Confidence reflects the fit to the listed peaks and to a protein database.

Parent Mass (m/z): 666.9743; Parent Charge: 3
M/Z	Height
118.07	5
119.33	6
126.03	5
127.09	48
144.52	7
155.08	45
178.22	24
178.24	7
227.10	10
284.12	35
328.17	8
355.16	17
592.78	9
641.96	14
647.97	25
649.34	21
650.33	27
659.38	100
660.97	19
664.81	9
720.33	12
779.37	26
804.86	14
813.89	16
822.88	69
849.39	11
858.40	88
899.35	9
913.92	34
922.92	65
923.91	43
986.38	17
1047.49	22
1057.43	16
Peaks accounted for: 659.38 y_7, 1047.49 y_11, 592.78 y_12++, 664.81 y_14++, 779.37 y_16++, 822.88 y_17++, 858.40 y_18++, 922.92 y_19++, 647.97 y_20+++, 155.08 b_2, 284.12 b_3, 355.16 b_4, 720.33 y_15-NH3++, 849.39 y_18-H2O++, 913.92 y_19-H2O++, 127.09 a_2, 660.97 precursor-H2O+++, 227.10 internal PE
Top candidate: GPEASTQGSHGDTDPGLTGSK (fairly high)
Chemical formula: C80H127N25O35 | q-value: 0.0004 | Source protein: Condensin complex subunit 1 (Ncapd2, A0A0R4J0H7) | Location: 567-587 | Observed mass: 1997.901 Da | Residues whose order the peaks leave open: T6-Q7, G8-S9, G11-D14, P15-K21

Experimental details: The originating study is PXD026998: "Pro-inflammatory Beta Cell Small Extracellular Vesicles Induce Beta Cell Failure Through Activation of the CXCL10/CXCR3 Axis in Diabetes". The sample under study is from Mus musculus. Proteins were subjected to digestion with trypsin. Instrument: Orbitrap Fusion Lumos (fragmentation by HCD).